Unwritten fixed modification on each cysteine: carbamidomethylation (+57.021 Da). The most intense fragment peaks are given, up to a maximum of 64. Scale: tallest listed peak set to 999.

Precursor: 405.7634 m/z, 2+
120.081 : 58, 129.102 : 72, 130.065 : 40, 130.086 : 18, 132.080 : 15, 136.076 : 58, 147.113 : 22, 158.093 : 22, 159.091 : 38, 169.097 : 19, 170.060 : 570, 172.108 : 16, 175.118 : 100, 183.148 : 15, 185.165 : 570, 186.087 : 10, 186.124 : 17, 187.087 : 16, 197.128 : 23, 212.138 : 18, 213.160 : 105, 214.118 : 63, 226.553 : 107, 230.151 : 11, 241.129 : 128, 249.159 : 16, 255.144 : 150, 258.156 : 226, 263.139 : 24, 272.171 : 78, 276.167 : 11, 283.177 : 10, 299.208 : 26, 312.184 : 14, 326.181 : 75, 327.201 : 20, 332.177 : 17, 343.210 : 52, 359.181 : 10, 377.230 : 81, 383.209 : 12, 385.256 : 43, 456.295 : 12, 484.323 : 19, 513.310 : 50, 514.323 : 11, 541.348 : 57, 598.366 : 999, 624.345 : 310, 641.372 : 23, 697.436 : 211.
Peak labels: 175.12 = y1 | 272.17 = y2 | 385.26 = y3 | 484.32 = y4 | 541.35 = y5 | 598.37 = y6 | 697.44 = y7 | 213.16 = b2 | 327.20 = b4 | 158.09 = y1-NH3 | 255.14 = y2-NH3 | 185.17 = a2 | 299.21 = a4 | 214.12 = internal VGG
Interpretation: IVGGVIPR
ID confidence: secure
Modified residues: none
Explained intensity: 53%
Cleavages seen: 7 of 7
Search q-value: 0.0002
Order not fixed by the main ion series: none

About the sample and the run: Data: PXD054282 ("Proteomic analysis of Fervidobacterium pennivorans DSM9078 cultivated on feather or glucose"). The sample material stems from Fervidobacterium pennivorans DSM 9078. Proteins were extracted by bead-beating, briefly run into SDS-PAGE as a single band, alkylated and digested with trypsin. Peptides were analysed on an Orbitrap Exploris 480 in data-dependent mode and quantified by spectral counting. Sample details: strain: DSM 9078; genome: CP003260. Digestion enzyme: trypsin. Data acquired on Orbitrap Exploris 480.